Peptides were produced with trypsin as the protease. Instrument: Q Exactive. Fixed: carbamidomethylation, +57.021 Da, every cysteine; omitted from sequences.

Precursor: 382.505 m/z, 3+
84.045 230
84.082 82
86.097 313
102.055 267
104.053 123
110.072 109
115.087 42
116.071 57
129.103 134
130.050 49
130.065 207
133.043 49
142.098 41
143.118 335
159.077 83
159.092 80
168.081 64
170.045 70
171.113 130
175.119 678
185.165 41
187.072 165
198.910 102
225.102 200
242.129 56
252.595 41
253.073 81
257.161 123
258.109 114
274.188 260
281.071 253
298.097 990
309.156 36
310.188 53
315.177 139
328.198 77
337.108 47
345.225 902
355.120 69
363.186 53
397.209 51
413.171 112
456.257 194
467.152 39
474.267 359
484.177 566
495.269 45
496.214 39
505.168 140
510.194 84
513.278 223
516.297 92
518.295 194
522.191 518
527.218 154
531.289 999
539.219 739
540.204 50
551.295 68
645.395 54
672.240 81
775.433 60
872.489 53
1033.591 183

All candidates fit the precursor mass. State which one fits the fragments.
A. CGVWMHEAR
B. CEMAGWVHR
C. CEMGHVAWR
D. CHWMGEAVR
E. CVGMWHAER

Option D. Counting the matched b and y ions gives 1 for A, 1 for B, 1 for C, 8 for D and 1 for E.

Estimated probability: 99%
Interpreted peaks: 175.119: y1; 274.188: y2; 345.225: y3; 474.267: y4; 531.289: y5; 298.097: b2; 484.177: b3; 672.240: b5; 257.161: y2-17; 328.198: y3-17; 456.257: y4-18; 513.278: y5-18; 133.043: a1; 143.118: int. AV-28; 159.077: int. GE-28; 171.113: int. AV; 187.072: int. GE; 258.109: int. GEA; 84.045: imm E-18; 102.055: imm E; 104.053: imm M; 110.072: imm H; 159.092: imm W